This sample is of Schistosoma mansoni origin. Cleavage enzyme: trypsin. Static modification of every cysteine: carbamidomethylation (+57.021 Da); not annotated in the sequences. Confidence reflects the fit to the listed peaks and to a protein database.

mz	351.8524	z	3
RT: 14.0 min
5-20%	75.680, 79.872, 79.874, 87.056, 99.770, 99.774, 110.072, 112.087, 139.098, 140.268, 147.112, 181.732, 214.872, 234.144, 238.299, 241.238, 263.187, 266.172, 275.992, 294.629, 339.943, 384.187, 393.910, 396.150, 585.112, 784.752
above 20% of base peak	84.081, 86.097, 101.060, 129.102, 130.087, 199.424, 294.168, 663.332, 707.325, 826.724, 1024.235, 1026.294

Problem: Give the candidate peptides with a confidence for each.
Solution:
* RHPDSNLSK (firm)

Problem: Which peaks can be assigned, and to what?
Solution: 147.112 = y1+; 234.144 = y2+; 663.332 = y6+; 294.168 = b2+; 707.325 = b6+; 129.102 = y1-H2O+; 130.087 = y1-NH3+; 266.172 = a2+; 84.081 = imm K-NH3; 86.097 = imm L/I; 87.056 = imm N; 110.072 = imm H; 112.087 = imm R-NH3

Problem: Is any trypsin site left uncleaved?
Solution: 1, C-terminal to R1.

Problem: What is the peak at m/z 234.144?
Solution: At m/z 234.144 the ion is y2+, which denotes the last 2 residues (SK), charge 1+.

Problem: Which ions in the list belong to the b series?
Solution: b2 and b6.